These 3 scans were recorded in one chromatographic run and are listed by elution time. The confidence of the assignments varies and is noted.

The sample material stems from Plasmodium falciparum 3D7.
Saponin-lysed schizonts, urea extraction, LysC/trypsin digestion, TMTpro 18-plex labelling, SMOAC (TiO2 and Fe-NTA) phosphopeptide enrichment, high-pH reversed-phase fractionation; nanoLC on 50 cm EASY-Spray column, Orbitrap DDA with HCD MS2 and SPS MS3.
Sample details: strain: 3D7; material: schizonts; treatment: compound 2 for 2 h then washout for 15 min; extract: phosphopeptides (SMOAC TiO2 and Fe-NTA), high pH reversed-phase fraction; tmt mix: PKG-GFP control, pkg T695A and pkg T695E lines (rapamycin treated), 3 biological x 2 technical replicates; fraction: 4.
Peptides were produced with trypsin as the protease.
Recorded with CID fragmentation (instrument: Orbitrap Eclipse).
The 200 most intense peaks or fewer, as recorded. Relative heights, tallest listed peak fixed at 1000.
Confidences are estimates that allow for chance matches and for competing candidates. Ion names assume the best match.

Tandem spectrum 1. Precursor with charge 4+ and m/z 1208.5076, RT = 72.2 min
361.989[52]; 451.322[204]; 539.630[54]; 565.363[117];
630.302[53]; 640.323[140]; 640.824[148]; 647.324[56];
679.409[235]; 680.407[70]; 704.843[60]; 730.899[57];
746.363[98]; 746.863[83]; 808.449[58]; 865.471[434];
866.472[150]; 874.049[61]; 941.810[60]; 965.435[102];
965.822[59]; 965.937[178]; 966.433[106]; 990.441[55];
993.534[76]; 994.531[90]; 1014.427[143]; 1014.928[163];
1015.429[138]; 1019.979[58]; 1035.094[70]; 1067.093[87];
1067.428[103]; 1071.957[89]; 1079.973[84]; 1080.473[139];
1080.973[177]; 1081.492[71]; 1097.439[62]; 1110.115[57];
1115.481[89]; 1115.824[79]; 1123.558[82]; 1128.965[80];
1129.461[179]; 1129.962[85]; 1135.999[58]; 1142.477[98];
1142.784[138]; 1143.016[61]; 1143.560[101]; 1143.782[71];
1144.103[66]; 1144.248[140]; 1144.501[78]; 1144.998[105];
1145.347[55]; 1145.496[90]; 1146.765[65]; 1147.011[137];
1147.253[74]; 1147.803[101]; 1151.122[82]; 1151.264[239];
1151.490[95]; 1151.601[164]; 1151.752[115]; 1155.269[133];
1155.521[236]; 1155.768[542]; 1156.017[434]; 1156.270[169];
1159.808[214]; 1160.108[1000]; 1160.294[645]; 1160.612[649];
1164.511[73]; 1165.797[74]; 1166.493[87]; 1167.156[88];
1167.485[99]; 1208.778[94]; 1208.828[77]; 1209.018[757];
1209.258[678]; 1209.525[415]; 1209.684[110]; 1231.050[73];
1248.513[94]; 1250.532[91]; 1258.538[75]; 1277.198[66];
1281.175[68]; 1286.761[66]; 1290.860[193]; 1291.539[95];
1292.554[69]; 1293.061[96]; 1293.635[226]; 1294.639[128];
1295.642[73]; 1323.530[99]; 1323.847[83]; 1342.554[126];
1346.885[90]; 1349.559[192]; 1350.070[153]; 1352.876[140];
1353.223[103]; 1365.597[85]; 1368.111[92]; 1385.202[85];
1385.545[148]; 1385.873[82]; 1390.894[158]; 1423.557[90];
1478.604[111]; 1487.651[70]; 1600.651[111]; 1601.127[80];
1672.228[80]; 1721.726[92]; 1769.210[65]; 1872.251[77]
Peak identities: 451.322 = y1 +K[+304.2071], 565.363 = y2 +N, 679.409 = y3 +N, 808.449 = y4 +E, 865.471 = y5 +G, 993.534 = y6 +Q, 1293.635 = y9 +GNE, 647.324 = y9 2+, 640.323 = b8 2+, 704.843 = b9 2+ +E, 1014.427 = b14 2+, 1128.965 = b16 2+ +ND, 746.363 = b10-H3PO4 2+, 965.435 = b14-H3PO4 2+, 1079.973 = b16-H3PO4 2+, 1144.501 = b17-H3PO4 2+, 1291.539 = b19-H3PO4 2+, 640.824 = b8 2+ isotope, 680.407 = y3 isotope, 746.863 = b10-H3PO4 2+ isotope, 866.472 = y5 isotope, 965.937 = b14-H3PO4 2+ isotope, 966.433 = b14-H3PO4 2+ 2nd isotope, 994.531 = y6 isotope, 1014.928 = b14 2+ isotope, 1015.429 = b14 2+ 2nd isotope, 1080.473 = b16-H3PO4 2+ isotope, 1080.973 = b16-H3PO4 2+ 2nd isotope, 1129.461 = b16 2+ isotope, 1129.962 = b16 2+ 2nd isotope, 1144.998 = b17-H3PO4 2+ isotope, 1145.496 = b17-H3PO4 2+ 2nd isotope, 1294.639 = y9 isotope, 1295.642 = y9 2nd isotope
Shortlist:
- [+304.2071]-RNFAQENDET[+79.9663]HGEDNDELT[+79.9663]DEEQDELGNEQGENNK[+304.2071] - probable

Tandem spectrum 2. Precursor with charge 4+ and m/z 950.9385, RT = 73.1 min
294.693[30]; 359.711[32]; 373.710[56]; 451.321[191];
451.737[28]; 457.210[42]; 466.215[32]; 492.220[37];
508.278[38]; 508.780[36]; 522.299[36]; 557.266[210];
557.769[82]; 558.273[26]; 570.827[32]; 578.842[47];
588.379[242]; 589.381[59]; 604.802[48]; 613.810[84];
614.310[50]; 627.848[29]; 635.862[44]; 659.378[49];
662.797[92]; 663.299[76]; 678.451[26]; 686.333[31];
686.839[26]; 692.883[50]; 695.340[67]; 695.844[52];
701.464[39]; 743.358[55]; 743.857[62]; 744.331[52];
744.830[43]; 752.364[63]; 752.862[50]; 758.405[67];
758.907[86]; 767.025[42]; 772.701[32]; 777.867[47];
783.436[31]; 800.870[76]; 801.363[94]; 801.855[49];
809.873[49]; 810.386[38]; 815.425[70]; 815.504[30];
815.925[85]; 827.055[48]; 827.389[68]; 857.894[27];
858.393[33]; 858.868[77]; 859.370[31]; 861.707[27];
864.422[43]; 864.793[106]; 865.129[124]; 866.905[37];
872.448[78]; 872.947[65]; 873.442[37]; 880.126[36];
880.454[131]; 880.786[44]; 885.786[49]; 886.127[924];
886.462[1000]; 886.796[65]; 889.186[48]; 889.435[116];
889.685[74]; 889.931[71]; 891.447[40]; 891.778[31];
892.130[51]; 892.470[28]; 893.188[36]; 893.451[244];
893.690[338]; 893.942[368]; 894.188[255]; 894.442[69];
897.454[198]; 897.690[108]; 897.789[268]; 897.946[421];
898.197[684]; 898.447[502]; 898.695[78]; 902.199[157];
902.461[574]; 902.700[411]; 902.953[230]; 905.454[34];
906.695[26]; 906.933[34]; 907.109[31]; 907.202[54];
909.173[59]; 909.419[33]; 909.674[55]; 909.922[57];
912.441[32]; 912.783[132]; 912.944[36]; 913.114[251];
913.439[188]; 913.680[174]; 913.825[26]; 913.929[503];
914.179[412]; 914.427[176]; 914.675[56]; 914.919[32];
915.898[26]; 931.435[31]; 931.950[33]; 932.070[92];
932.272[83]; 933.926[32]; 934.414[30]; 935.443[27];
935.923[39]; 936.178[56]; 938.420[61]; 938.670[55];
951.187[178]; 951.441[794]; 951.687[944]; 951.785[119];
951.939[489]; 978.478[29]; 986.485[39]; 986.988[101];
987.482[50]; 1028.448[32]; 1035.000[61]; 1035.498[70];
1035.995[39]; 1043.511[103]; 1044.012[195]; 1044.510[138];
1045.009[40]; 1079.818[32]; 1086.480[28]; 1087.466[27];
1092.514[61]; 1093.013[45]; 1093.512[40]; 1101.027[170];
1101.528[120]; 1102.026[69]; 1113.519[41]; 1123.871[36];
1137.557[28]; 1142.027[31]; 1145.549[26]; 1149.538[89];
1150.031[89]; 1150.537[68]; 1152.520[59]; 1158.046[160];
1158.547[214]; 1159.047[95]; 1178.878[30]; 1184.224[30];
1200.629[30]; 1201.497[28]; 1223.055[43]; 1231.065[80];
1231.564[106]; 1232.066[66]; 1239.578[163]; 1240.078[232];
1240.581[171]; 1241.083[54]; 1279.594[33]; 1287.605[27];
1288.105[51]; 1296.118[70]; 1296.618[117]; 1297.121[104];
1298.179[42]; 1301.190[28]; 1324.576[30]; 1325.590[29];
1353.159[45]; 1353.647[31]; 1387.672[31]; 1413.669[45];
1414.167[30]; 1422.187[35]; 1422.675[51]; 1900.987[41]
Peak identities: 451.321 = y1 +K[+304.2071], 588.379 = y2 +H, 294.693 = y2 2+, 701.464 = y3 +I, 815.504 = y4 +N, 522.299 = y6 2+ +NN, 578.842 = y7 2+ +I, 635.862 = y8 2+ +N, 692.883 = y9 2+ +N, 758.405 = y10 2+ +M, 815.425 = y11 2+ +N, 872.448 = y12 2+ +N, 986.485 = y14 2+ +NN, 1043.511 = y15 2+ +N, 1324.576 = b8, 662.797 = b8 2+, 744.331 = b9 2+ +Y, 1035.000 = y15-NH3 2+, 659.378 = b3-H3PO4, 373.710 = b4-H3PO4 2+, 457.210 = b5-H3PO4 2+, 1113.519 = b7-H3PO4, 557.266 = b7-H3PO4 2+, 613.810 = b8-H3PO4 2+, 695.340 = b9-H3PO4 2+, 752.364 = b10-H3PO4 2+, 557.769 = b7-H3PO4 2+ isotope, 558.273 = b7-H3PO4 2+ 2nd isotope, 589.381 = y2 isotope, 614.310 = b8-H3PO4 2+ isotope, 663.299 = b8 2+ isotope, 695.844 = b9-H3PO4 2+ isotope, 744.830 = b9 2+ isotope, 752.862 = b10-H3PO4 2+ isotope, 758.907 = y10 2+ isotope, 815.925 = y11 2+ isotope, 872.947 = y12 2+ isotope, 873.442 = y12 2+ 2nd isotope, 1035.498 = y15-NH3 2+ isotope, 1035.995 = y15-NH3 2+ 2nd isotope, 1044.012 = y15 2+ isotope, 1044.510 = y15 2+ 2nd isotope, 1045.009 = y15 2+ 3rd isotope, 1325.590 = b8 isotope
Shortlist:
- [+304.2071]-RES[+79.9663]SS[+79.9663]SLLYNNNNNNNMNNINNNIHK[+304.2071] - uncertain
- [+304.2071]-RESS[+79.9663]S[+79.9663]SLLYNNNNNNNMNNINNNIHK[+304.2071] - outside chance
- [+304.2071]-RES[+79.9663]SSS[+79.9663]LLYNNNNNNNMNNINNNIHK[+304.2071] - outside chance
The site of the modification is ambiguous.

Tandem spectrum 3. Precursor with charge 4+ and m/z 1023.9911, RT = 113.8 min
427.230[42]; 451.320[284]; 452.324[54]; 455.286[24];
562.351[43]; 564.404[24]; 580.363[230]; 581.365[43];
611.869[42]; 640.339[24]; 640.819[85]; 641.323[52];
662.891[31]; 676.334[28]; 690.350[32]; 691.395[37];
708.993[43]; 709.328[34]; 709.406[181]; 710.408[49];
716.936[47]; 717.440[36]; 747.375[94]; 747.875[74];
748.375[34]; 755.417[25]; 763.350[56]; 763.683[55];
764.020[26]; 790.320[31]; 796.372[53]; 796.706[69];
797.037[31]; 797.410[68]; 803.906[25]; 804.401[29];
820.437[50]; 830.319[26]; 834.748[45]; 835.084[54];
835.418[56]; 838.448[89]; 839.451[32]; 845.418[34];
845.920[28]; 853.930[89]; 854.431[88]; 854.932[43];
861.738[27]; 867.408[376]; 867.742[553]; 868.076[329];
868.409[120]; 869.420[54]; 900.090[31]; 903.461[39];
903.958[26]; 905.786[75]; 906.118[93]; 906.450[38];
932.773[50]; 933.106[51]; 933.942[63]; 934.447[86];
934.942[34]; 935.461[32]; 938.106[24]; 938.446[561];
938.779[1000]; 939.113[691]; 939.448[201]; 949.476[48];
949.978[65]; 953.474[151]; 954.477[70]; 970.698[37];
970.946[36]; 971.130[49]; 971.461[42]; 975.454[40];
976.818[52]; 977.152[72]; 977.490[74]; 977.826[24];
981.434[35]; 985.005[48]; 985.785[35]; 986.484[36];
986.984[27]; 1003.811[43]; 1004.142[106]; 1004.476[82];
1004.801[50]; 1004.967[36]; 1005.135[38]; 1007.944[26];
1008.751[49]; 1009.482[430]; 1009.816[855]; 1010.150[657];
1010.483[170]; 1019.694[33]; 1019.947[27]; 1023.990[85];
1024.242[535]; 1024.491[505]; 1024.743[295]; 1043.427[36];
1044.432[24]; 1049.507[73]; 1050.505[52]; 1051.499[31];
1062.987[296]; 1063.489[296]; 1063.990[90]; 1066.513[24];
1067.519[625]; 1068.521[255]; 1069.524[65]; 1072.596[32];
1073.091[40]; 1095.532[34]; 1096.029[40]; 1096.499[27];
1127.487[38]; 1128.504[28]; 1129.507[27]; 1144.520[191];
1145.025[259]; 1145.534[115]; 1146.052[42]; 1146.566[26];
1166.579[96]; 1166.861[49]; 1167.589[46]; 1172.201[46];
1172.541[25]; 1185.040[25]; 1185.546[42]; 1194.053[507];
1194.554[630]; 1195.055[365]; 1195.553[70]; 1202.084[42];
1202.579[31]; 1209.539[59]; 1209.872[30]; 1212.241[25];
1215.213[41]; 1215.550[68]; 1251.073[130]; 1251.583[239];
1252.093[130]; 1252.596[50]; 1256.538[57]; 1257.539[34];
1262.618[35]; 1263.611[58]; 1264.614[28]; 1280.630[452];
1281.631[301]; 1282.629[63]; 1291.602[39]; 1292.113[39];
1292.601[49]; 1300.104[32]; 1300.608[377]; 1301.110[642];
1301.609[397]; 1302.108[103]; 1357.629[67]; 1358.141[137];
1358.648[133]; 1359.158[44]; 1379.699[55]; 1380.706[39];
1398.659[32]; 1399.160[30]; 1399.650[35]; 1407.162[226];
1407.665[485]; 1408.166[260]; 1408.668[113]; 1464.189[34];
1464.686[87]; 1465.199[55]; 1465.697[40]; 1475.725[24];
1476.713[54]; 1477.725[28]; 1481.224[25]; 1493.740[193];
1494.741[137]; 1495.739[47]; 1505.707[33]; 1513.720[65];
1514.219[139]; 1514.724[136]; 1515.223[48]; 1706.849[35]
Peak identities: 451.320 = y1 +K[+304.2071], 580.363 = y2 +E, 709.406 = y3 +E, 838.448 = y4 +E, 953.474 = y5 +D, 1067.519 = y6 +N, 1166.579 = y7 +V, 1280.630 = y8 +N, 640.819 = y8 2+, 1379.699 = y9 +V, 690.350 = y9 2+, 1493.740 = y10 +N, 747.375 = y10 2+, 1706.849 = y12 +NV, 853.930 = y12 2+, 903.461 = y13 2+ +V, 985.005 = y14 2+ +Y, 455.286 = b3 2+ +[+304.2071]-K[+304.2071]GD, 662.891 = b7 2+, 803.906 = b9 2+ +S[+79.9663]D, 933.942 = b11 2+ +ME, 1062.987 = b13 2+ +EE, 1144.520 = b14 2+ +Y, 1194.053 = b15 2+ +V, 1251.073 = b16 2+ +N, 1300.608 = b17 2+ +V, 1357.629 = b18 2+ +N, 1407.162 = b19 2+ +V, 1464.189 = b20 2+ +N, 1513.720 = b21 2+ +V, 562.351 = y2-H2O, 691.395 = y3-H2O, 820.437 = y4-H2O, 1262.618 = y8-H2O, 1263.611 = y8-NH3, 1475.725 = y10-H2O, 1476.713 = y10-NH3, 845.418 = y12-NH3 2+, 949.476 = b12-H3PO4 2+, 1095.532 = b14-H3PO4 2+, 1185.040 = b15-H2O 2+, 1185.546 = b15-NH3 2+, 1202.084 = b16-H3PO4 2+, 1291.602 = b17-H2O 2+, 1398.659 = b19-NH3 2+, 1023.990 = prec 4+, 427.230 = internal VNVN, 452.324 = y1 isotope, 581.365 = y2 isotope, 641.323 = y8 2+ isotope, 710.408 = y3 isotope, 747.875 = y10 2+ isotope, 748.375 = y10 2+ 2nd isotope, 804.401 = b9 2+ isotope, 839.451 = y4 isotope, 845.920 = y12-NH3 2+ isotope, 854.431 = y12 2+ isotope, 854.932 = y12 2+ 2nd isotope, 903.958 = y13 2+ isotope, 934.447 = b11 2+ isotope, 934.942 = b11 2+ 2nd isotope, 949.978 = b12-H3PO4 2+ isotope, 954.477 = y5 isotope, 1063.489 = b13 2+ isotope, 1063.990 = b13 2+ 2nd isotope, 1068.521 = y6 isotope, 1069.524 = y6 2nd isotope, 1096.029 = b14-H3PO4 2+ isotope, 1145.025 = b14 2+ isotope, 1145.534 = b14 2+ 2nd isotope, 1167.589 = y7 isotope, 1194.554 = b15 2+ isotope, 1195.055 = b15 2+ 2nd isotope, 1195.553 = b15 2+ 3rd isotope, 1202.579 = b16-H3PO4 2+ isotope, 1251.583 = b16 2+ isotope, 1252.093 = b16 2+ 2nd isotope, 1252.596 = b16 2+ 3rd isotope, 1264.614 = y8-NH3 isotope, 1281.631 = y8 isotope, 1282.629 = y8 2nd isotope, 1292.113 = b17-H2O 2+ isotope, 1301.110 = b17 2+ isotope, 1301.609 = b17 2+ 2nd isotope, 1302.108 = b17 2+ 3rd isotope, 1358.141 = b18 2+ isotope, 1358.648 = b18 2+ 2nd isotope, 1359.158 = b18 2+ 3rd isotope, 1380.706 = y9 isotope, 1399.160 = b19-NH3 2+ isotope, 1399.650 = b19-NH3 2+ 2nd isotope, 1407.665 = b19 2+ isotope, 1408.166 = b19 2+ 2nd isotope, 1408.668 = b19 2+ 3rd isotope, 1464.686 = b20 2+ isotope, 1465.199 = b20 2+ 2nd isotope, 1465.697 = b20 2+ 3rd isotope, 1477.725 = y10-NH3 isotope, 1494.741 = y10 isotope, 1495.739 = y10 2nd isotope, 1514.219 = b21 2+ isotope, 1514.724 = b21 2+ 2nd isotope, 1515.223 = b21 2+ 3rd isotope
Shortlist:
- [+304.2071]-K[+304.2071]GDNTSLS[+79.9663]DMEEEYVNVNVNVNDEEEK[+304.2071] - favoured
- [+304.2071]-K[+304.2071]GDNTS[+79.9663]LSDMEEEYVNVNVNVNDEEEK[+304.2071] - outside chance
- [+304.2071]-K[+304.2071]GDNT[+79.9663]SLSDMEEEYVNVNVNVNDEEEK[+304.2071] - outside chance
The site of the modification is ambiguous.